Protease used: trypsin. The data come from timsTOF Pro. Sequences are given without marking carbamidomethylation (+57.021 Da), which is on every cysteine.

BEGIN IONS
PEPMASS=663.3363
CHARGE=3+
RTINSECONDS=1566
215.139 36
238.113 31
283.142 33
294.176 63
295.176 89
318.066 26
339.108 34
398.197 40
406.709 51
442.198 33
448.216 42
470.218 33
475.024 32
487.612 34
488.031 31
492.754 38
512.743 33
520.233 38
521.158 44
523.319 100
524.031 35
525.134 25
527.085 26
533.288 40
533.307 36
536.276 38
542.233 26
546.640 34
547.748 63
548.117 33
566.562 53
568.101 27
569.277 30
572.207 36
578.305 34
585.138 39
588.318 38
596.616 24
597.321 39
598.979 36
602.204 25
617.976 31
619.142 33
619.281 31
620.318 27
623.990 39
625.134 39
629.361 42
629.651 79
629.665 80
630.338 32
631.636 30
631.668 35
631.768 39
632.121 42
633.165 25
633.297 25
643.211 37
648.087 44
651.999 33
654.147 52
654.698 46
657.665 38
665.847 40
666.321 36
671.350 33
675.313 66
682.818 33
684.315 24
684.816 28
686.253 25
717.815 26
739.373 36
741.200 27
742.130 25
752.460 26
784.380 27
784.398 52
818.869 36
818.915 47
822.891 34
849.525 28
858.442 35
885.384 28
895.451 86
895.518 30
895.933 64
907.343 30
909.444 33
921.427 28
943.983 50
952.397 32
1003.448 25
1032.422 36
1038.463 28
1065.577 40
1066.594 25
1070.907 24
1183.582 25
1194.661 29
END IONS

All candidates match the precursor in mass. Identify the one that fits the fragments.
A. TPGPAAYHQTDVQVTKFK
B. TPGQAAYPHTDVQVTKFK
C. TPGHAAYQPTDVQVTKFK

Pick A, TPGPAAYHQTDVQVTKFK. Compare the matched b and y ions: 11 for A, 8 for B and 8 for C.

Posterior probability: 99%
Annotated peaks:
| m/z | ion |
|---|---|
| 294.176 | y2 |
| 523.319 | y4 |
| 849.525 | y7 |
| 1065.577 | y9 |
| 533.307 | y9++ |
| 597.321 | y10++ |
| 665.847 | y11++ |
| 895.451 | y16++ |
| 943.983 | y17++ |
| 398.197 | b8++ |
| 512.743 | b10++ |
| 588.318 | y10-H2O++ |
| 858.442 | y15-NH3++ |
| 238.113 | b3-H2O |
| 675.313 | b13-NH3++ |
| 657.665 | parent-NH3+++ |